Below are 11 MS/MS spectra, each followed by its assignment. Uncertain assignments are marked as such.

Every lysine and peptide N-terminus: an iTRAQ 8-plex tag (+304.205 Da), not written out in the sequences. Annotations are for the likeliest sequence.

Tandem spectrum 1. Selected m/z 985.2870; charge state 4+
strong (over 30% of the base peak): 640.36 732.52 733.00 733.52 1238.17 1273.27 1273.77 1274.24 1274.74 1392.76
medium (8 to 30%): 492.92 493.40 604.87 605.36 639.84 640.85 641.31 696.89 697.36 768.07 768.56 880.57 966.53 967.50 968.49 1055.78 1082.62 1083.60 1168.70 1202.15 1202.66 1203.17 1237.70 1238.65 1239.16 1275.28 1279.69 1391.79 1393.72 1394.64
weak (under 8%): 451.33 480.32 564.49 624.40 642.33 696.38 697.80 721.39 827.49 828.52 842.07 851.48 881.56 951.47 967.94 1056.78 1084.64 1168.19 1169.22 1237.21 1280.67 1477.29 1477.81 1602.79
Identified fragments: 451.33 y1; 492.92 y6^2+; 564.49 y2; 604.87 b8^2+; 640.36 b9^2+; 696.89 b10^2+; 721.39 b4; 732.52 y11^2+; 768.07 y12^2+; 951.47 b6; 966.53 y6-H2O; 1055.78 y7; 1056.78 y7 13C; 1168.19 y19^2+; 1202.15 b19^2+; 1237.70 b20^2+; 1273.27 y21^2+; 1279.69 b9; 1280.67 b9 13C; 1392.76 b10; 1393.72 b10 13C; 1477.29 b25^2+; 1602.79 b12
Peptide: TEADTEQ(deam)QALPLPDLAEQFAPPDVAPPLLIK selected as M+1 (low); or TEADTEQQ(deam)ALPLPDLAEQFAPPDVAPPLLIK selected as M+1 (low)

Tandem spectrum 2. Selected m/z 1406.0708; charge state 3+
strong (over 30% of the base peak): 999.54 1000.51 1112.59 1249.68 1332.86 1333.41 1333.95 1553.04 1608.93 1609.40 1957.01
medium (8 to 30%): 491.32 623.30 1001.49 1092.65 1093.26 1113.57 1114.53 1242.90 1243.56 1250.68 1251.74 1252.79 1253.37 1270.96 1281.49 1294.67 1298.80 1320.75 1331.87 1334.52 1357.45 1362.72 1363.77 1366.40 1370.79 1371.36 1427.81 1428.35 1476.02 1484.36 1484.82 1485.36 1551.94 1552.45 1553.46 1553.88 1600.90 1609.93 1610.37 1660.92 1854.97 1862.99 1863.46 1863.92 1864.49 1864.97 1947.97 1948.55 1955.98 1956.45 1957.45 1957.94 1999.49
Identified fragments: 491.32 b2; 999.54 y8; 1000.51 y8 13C; 1112.59 y9; 1113.57 y9 13C; 1242.90 y25^3+; 1243.56 y20^2+; 1249.68 y10; 1250.68 y10 13C; 1298.80 b6; 1362.72 y11; 1363.77 y11 13C; 1371.36 b15^2+; 1427.81 b16^2+; 1476.02 y12 or b17-NH3^2+; 1484.36 b17^2+; 1553.04 b18^2+; 1609.40 b19^2+; 1863.92 y25^2+; 1948.55 b25-H2O^2+
Peptide: ADNKFNKEQ(deam)QNAFYEILHLPNLNEEQR (low); or ADNKFN(deam)KEQQNAFYEILHLPNLNEEQR (very low); or ADNKFNKEQQ(deam)NAFYEILHLPNLNEEQR (very low); or ADN(deam)KFNKEQQNAFYEILHLPNLNEEQR (very low)
The doubt is over which residue is modified.

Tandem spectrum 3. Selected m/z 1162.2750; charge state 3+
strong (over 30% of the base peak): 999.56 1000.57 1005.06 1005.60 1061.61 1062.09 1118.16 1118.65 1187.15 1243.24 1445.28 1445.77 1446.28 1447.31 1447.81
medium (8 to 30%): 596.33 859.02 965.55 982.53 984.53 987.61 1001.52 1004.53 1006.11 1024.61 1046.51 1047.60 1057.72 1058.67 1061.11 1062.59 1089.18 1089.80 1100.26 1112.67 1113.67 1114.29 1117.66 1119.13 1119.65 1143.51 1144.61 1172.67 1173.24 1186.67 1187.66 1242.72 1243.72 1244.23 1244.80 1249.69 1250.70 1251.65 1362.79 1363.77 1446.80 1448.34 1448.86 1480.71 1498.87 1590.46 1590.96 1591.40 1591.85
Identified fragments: 859.02 b9^2+; 982.53 y8-NH3 or b3-NH3; 999.56 y8; 1000.57 y8 13C; 1005.06 b11^2+; 1061.61 b12^2+ or b21^3+; 1112.67 y9; 1113.67 y9 13C; 1118.16 b13^2+; 1186.67 b14^2+; 1243.24 y20^2+ or b15^2+; 1249.69 y10; 1250.70 y10 13C; 1362.79 y11; 1363.77 y11 13C; 1498.87 b7; 1591.40 b21^2+
Peptide: FN(deam)KEQQNAFYEILHLPNLNEEQR selected as M+1 (very low); or FNKEQQN(deam)AFYEILHLPNLNEEQ(deam)R (very low); or FNKEQQN(deam)AFYEILHLPNLN(deam)EEQR (very low); or FNKEQQ(deam)NAFYEILHLPNLNEEQ(deam)R (very low)

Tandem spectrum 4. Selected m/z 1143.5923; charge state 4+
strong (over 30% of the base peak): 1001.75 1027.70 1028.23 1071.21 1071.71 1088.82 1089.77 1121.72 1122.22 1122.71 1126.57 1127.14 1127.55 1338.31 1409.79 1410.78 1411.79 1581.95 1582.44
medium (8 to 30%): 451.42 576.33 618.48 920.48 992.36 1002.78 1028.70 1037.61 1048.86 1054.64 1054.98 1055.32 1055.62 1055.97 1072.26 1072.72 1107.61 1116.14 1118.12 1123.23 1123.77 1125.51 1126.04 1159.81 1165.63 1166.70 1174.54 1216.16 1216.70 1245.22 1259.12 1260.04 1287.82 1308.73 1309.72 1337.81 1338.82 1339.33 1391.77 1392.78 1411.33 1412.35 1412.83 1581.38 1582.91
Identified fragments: 451.42 y1; 618.48 b3; 1001.75 y6; 1002.78 y6 13C; 1027.70 y16^2+; 1071.21 y17^2+; 1088.82 y7; 1089.77 y7 13C; 1107.61 b8; 1116.14 b19^2+; 1121.72 y18^2+; 1159.81 y8; 1165.63 b20^2+; 1216.16 b21^2+; 1245.22 y20^2+; 1287.82 y9; 1309.72 b10; 1337.81 y22^2+; 1411.33 y23^2+; 1581.38 y27^2+
Peptide: SLLSTGDEN(deam)STPGDAFGEM(ox)VTSPLTQLTLQASPLQIVK (low); or SLLSTGDENSTPGDAFGEM(ox)VTSPLTQLTLQASPLQIVK selected as M+1 (very low); or SLLSTGDENSTPGDAFGEM(ox)VTSPLTQ(deam)LTLQASPLQIVK (very low)

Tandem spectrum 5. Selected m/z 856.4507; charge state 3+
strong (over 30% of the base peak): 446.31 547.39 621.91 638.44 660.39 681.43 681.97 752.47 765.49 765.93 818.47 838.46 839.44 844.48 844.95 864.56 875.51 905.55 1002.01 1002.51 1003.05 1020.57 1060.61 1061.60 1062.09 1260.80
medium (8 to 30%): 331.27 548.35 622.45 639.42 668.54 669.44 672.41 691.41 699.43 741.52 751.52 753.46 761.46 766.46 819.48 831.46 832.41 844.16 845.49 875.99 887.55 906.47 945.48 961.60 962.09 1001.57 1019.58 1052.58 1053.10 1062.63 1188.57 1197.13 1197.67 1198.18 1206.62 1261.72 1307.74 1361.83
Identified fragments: 331.27 y3; 446.31 y4; 547.39 y5; 548.35 y5 13C; 638.44 b3; 660.39 y6; 672.41 b10-H2O^2+; 681.43 b10^2+; 761.46 y7; 765.49 b11-H2O^2+; 818.47 y8; 819.48 y8 13C; 864.56 b5; 875.51 b13^2+; 887.55 y9-H2O; 905.55 y9; 906.47 y9 13C; 961.60 b6; 1020.57 y10; 1052.58 b17-H2O^2+; 1060.61 b7; 1061.60 b17^2+; 1197.13 b20^2+; 1206.62 y11; 1260.80 b9; 1261.72 b9 13C; 1307.74 y12; 1361.83 b10
Peptide: GYLPEPVTVTWN(deam)SGTLTN(deam)GVR (fairly high)
Explained intensity: 43%
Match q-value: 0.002
Residues the ladder does not order: G1-L3, P4-E5, T8-V9, G19-V20

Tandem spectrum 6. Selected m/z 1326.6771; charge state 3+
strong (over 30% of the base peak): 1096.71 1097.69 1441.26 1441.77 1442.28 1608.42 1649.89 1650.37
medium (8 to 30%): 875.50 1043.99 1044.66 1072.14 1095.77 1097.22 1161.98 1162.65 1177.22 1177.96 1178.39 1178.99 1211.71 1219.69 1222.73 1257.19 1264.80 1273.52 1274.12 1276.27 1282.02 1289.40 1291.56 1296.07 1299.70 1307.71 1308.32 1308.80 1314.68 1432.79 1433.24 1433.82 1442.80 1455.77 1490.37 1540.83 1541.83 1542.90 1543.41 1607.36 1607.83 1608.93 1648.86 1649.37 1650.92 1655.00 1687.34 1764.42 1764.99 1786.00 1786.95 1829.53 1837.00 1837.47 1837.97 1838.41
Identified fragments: 875.50 b5; 1096.71 y7; 1097.22 y16^2+ or y25^3+; 1162.65 y17^2+; 1177.22 b17^2+; 1211.71 y8; 1219.69 y18^2+; 1276.27 y19^2+; 1314.68 b8; 1432.79 b21-H2O^2+; 1441.77 b21^2+; 1540.83 b10; 1541.83 b10 13C; 1607.83 y11-H2O; 1786.00 b12; 1786.95 b12 13C
Peptide: EQQNAFYEILNMPNLNEEQ(deam)RN(deam)GFIQSLK (very low); or EQQNAFYEILNMPNLN(deam)EEQRN(deam)GFIQSLK (very low); or EQQNAFYEILNMPN(deam)LNEEQRN(deam)GFIQSLK (very low); or EQQNAFYEILNMPNLNEEQRN(deam)GFIQ(deam)SLK (very low)
The doubt is over which residue is modified.

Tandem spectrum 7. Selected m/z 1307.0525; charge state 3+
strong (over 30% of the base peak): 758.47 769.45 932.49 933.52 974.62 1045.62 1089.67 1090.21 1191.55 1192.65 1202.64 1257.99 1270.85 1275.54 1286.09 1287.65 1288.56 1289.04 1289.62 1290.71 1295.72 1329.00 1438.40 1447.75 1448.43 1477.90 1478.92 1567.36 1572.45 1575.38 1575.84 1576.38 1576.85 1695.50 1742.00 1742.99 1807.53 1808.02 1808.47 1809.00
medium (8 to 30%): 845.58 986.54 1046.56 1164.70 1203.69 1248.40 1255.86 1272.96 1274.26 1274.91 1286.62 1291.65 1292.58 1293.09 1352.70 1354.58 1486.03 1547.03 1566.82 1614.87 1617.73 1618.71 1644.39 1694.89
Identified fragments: 758.47 y7; 769.45 b4; 845.58 y8; 932.49 y9; 933.52 y9 13C; 974.62 y15^2+; 986.54 b15^2+; 1045.62 y10; 1046.56 y10 13C; 1089.67 y17^2+; 1477.90 y11; 1478.92 y11 13C; 1566.82 y26-H2O^2+; 1575.84 y26^2+; 1644.39 y27^2+; 1694.89 y28^2+; 1742.00 b13; 1742.99 b13 13C
Peptide: IITHPNFNGNTLDN(deam)DIMLIKLSSPATLNSR (low); or IITHPNFN(deam)GNTLDNDIMLIKLSSPATLNSR (very low)
The doubt is over which residue is modified.

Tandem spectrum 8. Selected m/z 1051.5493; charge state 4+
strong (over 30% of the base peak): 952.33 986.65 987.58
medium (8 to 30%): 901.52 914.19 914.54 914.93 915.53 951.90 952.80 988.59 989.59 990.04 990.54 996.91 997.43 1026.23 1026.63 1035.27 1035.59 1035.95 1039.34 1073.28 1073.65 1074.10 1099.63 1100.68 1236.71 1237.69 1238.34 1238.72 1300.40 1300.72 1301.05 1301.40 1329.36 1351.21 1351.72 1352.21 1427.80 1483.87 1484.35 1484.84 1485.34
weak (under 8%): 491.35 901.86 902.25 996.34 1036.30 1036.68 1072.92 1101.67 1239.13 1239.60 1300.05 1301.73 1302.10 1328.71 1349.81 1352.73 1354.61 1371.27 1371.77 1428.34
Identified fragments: 491.35 b2; 951.90 y15^2+; 986.65 y8; 987.58 y8 13C; 990.04 b17^3+; 1073.65 b19^3+; 1099.63 y9; 1100.68 y9 13C; 1236.71 y10 or y20^2+; 1238.72 y25^3+; 1301.40 b25^3+; 1349.81 y11; 1371.27 b15^2+; 1427.80 b16^2+; 1484.35 b17^2+
Peptide: ADNKFN(deam)KEQQNAFYEILHLPNLTEEQR (very low); or ADN(deam)KFNKEQQNAFYEILHLPNLTEEQR (very low); or ADNKFNKEQQN(deam)AFYEILHLPNLTEEQR (very low); or ADNKFNKEQQ(deam)NAFYEILHLPNLTEEQR (very low)
The doubt is over which residue is modified.

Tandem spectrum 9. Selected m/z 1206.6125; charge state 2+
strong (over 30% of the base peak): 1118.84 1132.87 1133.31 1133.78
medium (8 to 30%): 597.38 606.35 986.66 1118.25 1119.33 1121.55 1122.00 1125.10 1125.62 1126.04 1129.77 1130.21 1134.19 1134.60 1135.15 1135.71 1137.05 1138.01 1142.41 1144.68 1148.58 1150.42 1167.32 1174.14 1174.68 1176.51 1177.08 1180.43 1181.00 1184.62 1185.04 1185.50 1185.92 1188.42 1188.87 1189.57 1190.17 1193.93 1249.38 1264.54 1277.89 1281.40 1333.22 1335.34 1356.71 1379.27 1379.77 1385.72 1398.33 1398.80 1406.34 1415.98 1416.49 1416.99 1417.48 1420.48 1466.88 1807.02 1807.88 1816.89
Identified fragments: 597.38 y5; 606.35 b2; 986.66 y8; 1148.58 b6; 1264.54 y10; 1807.02 y14; 1807.88 y14 13C
Peptide: WN(deam)EWLNYDIYIPDLPR (very low); or WNEWLN(deam)YDIYIPDLPR (very low)
The doubt is over which residue is modified.

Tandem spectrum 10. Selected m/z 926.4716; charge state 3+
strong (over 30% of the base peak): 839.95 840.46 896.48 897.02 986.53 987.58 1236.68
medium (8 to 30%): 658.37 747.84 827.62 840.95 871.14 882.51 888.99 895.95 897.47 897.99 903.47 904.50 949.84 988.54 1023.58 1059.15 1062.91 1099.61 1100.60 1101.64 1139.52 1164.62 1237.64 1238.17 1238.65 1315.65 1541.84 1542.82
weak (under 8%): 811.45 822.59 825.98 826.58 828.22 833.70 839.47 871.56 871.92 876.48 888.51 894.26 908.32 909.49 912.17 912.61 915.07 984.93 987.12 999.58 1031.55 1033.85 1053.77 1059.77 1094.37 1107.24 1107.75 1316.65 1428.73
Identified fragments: 658.37 b8^2+ or y16^3+; 839.95 b11^2+; 871.56 y7-H2O; 876.48 b5; 896.48 b12^2+; 986.53 y8; 987.12 y16^2+; 1023.58 b6; 1099.61 y9; 1100.60 y9 13C; 1236.68 y10; 1237.64 y10 13C; 1238.17 b18^2+; 1315.65 b8; 1316.65 b8 13C; 1428.73 b9; 1541.84 b10; 1542.82 b10 13C
Peptide: EQQN(deam)AFYEILHLPNLTEEQR (low); or EQ(deam)QNAFYEILHLPNLTEEQR (very low); or EQQ(deam)NAFYEILHLPNLTEEQR (very low)
The doubt is over which residue is modified.

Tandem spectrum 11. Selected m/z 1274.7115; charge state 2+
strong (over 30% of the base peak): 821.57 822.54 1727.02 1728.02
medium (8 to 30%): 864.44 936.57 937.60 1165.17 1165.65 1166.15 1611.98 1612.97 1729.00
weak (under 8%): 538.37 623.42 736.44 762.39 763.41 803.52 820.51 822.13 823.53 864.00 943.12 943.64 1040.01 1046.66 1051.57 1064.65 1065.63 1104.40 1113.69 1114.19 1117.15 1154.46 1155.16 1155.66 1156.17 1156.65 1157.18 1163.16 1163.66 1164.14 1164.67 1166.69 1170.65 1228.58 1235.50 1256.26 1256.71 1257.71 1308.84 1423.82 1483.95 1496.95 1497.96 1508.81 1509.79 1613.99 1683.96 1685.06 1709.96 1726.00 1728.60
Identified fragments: 538.37 y2; 623.42 b3; 736.44 b4; 803.52 y5-H2O; 821.57 y5; 864.44 b5; 936.57 y6; 937.60 y6 13C; 1046.66 b7-H2O; 1051.57 y7; 1064.65 b7; 1483.95 y8; 1496.95 b8; 1497.96 b8 13C; 1611.98 b9; 1612.97 b9 13C; 1683.96 y10; 1685.06 y10 13C; 1709.96 b10-NH3; 1727.02 b10; 1728.02 b10 13C
Peptide: NGFIQSLKDDPSVSK selected as M+1 (fairly high)
Explained intensity: 58%
Residues the ladder does not order: N1-F3, S6-L7, P11-V13, S14-K15

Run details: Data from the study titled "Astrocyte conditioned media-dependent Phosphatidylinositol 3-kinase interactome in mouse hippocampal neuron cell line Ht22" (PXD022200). The sample material stems from Mus musculus. Experimental condition: strain: Ht22; material: cells; extract: PI3K p85 immunoprecipitate; mixed channels: astrocyte conditioned media x3, cell-free media x3, blocking-peptide negative control. Peptides were generated by digestion with trypsin. The instrument in this experiment was Orbitrap Fusion; ions were fragmented by CID. Fragment tolerance: 0.5 m/z.